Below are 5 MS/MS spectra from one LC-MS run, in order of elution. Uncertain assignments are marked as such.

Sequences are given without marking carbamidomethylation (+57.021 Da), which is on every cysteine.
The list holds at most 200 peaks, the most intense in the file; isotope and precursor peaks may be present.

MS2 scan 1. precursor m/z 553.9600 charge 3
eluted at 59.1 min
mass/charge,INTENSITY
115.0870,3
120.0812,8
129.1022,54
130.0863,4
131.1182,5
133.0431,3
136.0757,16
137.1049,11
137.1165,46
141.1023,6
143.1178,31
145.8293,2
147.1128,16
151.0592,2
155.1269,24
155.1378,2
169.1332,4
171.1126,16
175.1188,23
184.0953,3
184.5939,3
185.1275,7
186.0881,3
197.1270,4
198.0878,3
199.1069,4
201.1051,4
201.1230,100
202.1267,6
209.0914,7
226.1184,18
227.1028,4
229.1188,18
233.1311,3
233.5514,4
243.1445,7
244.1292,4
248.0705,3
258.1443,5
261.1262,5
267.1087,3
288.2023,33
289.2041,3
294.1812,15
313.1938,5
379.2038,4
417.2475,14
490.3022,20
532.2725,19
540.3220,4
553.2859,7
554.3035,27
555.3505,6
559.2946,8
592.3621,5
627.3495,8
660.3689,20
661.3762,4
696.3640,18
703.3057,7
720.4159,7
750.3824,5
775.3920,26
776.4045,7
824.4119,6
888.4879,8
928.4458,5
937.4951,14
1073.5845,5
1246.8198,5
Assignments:
mz,ion
175.1188,y1
288.2023,y2
417.2475,y3
532.2725,y4
660.3689,y5
775.3920,y6
888.4879,y7
1073.5845,y9
229.1188,b2
201.1230,a2
202.1267,a2 13C
289.2041,y2 13C
661.3762,y5 13C
Putative peptide: DLNKDGKLDKDEIR isolated at M+1 (medium, 75%); or DLN(deam)KDGKLDKDEIR (very low, 15%)
Either deamidation, or the instrument picked a heavier isotope.
Observed mass: 1658.858 Da (M+1 peak)

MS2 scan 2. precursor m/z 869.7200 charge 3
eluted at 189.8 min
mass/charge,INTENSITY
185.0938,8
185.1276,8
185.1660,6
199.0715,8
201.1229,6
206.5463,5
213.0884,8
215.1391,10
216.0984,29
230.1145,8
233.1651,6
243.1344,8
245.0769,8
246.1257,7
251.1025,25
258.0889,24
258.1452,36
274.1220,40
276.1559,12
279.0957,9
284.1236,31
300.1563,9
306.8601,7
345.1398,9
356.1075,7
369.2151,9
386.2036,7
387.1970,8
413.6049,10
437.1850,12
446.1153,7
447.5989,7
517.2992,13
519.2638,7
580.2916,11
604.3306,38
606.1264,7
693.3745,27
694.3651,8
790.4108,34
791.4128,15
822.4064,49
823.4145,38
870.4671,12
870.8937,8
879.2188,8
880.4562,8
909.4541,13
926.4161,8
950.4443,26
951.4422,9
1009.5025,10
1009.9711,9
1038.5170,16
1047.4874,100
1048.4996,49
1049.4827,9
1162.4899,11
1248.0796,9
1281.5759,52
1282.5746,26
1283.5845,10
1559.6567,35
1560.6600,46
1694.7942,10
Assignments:
mz,ion
276.1559,y2
517.2992,y4
604.3306,y5
790.4108,y6
950.4443,y7
1047.4874,y8
580.2916,b4
693.3745,b5
822.4064,b6
909.4541,b7
519.2638,b8^2
1281.5759,b10
1559.6567,b12
258.1452,y2-H2O
386.2036,y3-H2O
387.1970,y6-NH3^2
185.0938,int. DP-CO
201.1229,int. SL
213.0884,int. DP
215.1391,int. LE-CO
216.0984,int. SQ
243.1344,int. LE
245.0769,int. ED
251.1025,int. DY-CO
258.0889,int. PC
279.0957,int. DY
345.1398,int. ESQ
791.4128,y6 13C
823.4145,b6 13C
951.4422,y7 13C
1048.4996,y8 13C
1282.5746,b10 13C
1283.5845,b10 13C2
1560.6600,b12 13C
Putative peptide: FREFLESQEDYDPCWSLQEK isolated at M+1 (fairly high, 90%)
Calculated mass: 2605.1431 Da
Observed mass: 2606.138 Da (M+1 peak)

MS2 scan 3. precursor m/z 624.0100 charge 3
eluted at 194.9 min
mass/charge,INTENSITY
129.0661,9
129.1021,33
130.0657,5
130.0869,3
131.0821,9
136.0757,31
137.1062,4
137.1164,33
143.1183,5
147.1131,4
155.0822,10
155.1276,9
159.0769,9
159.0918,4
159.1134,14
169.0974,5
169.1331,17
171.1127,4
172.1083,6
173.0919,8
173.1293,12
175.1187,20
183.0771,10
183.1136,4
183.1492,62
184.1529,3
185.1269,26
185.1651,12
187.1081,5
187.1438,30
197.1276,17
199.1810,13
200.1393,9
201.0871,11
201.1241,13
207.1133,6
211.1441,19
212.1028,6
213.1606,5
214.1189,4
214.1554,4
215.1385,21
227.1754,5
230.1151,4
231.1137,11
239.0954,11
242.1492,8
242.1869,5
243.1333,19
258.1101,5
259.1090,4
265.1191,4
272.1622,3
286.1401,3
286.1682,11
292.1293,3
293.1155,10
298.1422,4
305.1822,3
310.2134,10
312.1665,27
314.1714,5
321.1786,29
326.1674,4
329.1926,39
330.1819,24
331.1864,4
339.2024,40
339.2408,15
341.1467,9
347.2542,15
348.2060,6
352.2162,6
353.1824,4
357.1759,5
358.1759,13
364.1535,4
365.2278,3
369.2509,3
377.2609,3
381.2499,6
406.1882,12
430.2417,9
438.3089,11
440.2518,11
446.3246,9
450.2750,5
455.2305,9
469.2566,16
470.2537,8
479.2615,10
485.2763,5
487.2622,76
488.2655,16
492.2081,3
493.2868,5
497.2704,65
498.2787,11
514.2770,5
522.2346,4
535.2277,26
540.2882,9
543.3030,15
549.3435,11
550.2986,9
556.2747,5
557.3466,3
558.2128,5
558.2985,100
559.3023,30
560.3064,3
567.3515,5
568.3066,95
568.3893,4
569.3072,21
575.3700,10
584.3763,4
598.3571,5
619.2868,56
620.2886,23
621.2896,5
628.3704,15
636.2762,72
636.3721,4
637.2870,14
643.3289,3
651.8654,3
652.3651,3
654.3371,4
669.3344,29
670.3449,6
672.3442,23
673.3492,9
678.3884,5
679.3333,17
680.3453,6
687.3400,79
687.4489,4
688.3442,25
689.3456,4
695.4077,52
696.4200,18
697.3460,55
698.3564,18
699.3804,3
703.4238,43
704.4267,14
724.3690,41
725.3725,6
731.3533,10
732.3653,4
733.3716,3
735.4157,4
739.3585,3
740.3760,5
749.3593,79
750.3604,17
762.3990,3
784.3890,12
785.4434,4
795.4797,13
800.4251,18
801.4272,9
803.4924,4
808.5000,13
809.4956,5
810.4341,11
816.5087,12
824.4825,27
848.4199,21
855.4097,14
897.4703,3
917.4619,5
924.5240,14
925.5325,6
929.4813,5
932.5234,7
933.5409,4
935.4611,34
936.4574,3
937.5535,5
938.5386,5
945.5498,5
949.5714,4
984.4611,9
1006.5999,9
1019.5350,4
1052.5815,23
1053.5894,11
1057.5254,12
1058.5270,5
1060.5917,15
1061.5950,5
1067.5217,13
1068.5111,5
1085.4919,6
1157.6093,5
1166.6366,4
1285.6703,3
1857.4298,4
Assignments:
mz,ion
175.1187,y1
329.1926,y3
430.2417,y4
487.2622,y5
558.2985,y6
687.3400,y7
800.4251,y8
1057.5254,y10
312.1665,y3-NH3
207.1133,y4-NH3^2
540.2882,y6-H2O
669.3344,y7-H2O
259.1090,b2-NH3
358.1759,b3-NH3
455.2305,b4-NH3
568.3066,b5-NH3
795.4797,b7-NH3
924.5240,b8-NH3
1052.5815,b9-NH3
810.4341,b15-H2O^2
212.1028,int. AGT-H2O
230.1151,int. AGT
258.1101,int. EAG
310.2134,int. VPI
314.1714,int. IEA
339.2408,int. PIK
357.1759,int. VEQ
438.3089,int. VPIK
567.3515,int. PIKVE
695.4077,int. PIKVEQ
488.2655,y5 13C
559.3023,y6 13C
560.3064,y6 13C2
569.3072,b5-NH3 13C
688.3442,y7 13C
689.3456,y7 13C2
801.4272,y8 13C
925.5325,b8-NH3 13C
1053.5894,b9-NH3 13C
1058.5270,y10 13C
Putative peptide: QFVPIKVEQIEAGTPGR isolated at M+1 (low, 55%); or Q(deam)FVPIKVEQIEAGTPGR (very low, 35%)
Observed mass: 1869.008 Da (M+1 peak)

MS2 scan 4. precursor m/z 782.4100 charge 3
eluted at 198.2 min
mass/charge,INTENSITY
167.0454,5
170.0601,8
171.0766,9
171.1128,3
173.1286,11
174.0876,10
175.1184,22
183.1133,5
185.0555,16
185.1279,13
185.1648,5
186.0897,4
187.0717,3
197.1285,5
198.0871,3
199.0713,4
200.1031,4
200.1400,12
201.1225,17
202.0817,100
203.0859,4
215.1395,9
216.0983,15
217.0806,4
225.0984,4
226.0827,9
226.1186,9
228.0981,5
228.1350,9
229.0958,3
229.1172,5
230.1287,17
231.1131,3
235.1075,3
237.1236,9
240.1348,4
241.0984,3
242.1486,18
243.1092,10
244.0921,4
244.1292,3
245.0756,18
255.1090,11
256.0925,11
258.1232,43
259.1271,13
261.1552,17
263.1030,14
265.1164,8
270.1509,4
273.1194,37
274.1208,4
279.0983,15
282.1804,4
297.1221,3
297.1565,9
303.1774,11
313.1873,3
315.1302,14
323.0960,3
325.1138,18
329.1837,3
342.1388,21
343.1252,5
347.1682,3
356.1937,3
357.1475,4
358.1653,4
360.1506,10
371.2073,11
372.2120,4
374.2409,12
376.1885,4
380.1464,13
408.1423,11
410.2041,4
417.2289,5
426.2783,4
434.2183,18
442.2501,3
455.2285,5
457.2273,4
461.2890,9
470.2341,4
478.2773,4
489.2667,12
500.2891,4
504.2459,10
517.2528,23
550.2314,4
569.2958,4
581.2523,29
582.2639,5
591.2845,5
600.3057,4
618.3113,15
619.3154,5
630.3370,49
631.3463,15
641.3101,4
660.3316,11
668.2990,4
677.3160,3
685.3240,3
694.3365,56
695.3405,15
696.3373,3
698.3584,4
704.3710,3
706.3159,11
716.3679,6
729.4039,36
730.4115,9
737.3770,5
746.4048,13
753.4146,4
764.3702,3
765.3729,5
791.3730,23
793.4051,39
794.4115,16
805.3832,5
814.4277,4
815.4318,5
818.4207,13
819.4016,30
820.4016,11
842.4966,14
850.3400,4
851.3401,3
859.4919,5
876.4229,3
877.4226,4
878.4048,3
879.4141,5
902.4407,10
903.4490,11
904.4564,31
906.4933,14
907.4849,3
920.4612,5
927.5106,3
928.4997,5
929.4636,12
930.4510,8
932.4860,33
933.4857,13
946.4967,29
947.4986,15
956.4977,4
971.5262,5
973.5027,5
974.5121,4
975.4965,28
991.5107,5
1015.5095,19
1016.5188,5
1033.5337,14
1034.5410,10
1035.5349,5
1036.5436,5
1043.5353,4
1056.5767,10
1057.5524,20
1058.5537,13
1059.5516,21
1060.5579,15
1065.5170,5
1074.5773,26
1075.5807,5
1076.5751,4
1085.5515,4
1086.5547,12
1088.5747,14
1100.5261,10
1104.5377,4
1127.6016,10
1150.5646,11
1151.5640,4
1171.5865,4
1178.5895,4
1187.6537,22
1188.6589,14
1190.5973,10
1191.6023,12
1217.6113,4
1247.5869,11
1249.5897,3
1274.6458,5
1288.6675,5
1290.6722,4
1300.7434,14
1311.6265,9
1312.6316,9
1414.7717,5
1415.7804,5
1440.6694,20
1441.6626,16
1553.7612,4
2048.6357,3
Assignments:
mz,ion
261.1552,y2
374.2409,y3
489.2667,y4
618.3113,y5
746.4048,y6
859.4919,y7
1074.5773,y9
1187.6537,y10
1300.7434,y11
1036.5436,y18^2
202.0817,b2
273.1194,b3
360.1506,b4
244.1292,y2-NH3
928.4997,y8-H2O
1056.5767,y9-H2O
1057.5524,y9-NH3
185.0555,b2-NH3
255.1090,b3-H2O
256.0925,b3-NH3
342.1388,b4-H2O
343.1252,b4-NH3
455.2285,b5-H2O
1033.5337,b19-H2O^2
174.0876,a2
329.1837,int. LTN
356.1937,int. QNL
470.2341,int. NQNL
203.0859,b2 13C
274.1208,b3 13C
619.3154,y5 13C
1058.5537,y9-NH3 13C
1075.5807,y9 13C
1076.5751,y9 13C2
1188.6589,y10 13C
Putative peptide: SNASLTNNQNLIQSLKEDLNK isolated at M+1 (fairly high, 90%)
Calculated mass: 2343.2030 Da
Observed mass: 2344.208 Da (M+1 peak)

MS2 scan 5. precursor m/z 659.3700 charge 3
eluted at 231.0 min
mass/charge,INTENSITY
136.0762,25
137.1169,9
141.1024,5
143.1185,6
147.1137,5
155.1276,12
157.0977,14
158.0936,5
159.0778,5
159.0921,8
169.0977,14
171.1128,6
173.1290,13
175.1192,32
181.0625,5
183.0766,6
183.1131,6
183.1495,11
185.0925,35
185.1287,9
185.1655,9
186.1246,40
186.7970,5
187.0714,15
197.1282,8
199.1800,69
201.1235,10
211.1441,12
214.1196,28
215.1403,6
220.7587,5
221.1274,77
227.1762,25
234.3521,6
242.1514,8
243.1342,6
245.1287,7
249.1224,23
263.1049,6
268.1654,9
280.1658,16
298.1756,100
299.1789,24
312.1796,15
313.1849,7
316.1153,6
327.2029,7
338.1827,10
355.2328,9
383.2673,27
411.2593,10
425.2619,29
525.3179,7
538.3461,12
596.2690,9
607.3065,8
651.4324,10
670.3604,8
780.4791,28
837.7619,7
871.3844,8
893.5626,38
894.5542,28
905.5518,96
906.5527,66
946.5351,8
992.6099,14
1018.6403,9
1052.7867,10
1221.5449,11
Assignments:
mz,ion
175.1192,y1
312.1796,y2
425.2619,y3
538.3461,y4
651.4324,y5
780.4791,y6
893.5626,y7
992.6099,y8
227.1762,b2
355.2328,b3
158.0936,y1-NH3
199.1800,a2
316.1153,int. GEE
313.1849,y2 13C
Putative peptide: LLQAGEENQVLELLIHR isolated at M+1 (fairly high, 90%)
Calculated mass: 1974.0898 Da
Observed mass: 1975.088 Da (M+1 peak)

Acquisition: The sample under study is from Homo sapiens. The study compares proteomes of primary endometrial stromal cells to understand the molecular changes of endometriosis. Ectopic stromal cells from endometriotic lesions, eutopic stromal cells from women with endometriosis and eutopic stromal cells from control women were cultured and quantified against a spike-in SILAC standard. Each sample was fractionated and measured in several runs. Conditions of this sample: material: eutopic endometrial stromal cells; method: SILAC spike-in standard, Q Exactive LC-MS/MS. Enzyme: trypsin. Fragmented by HCD.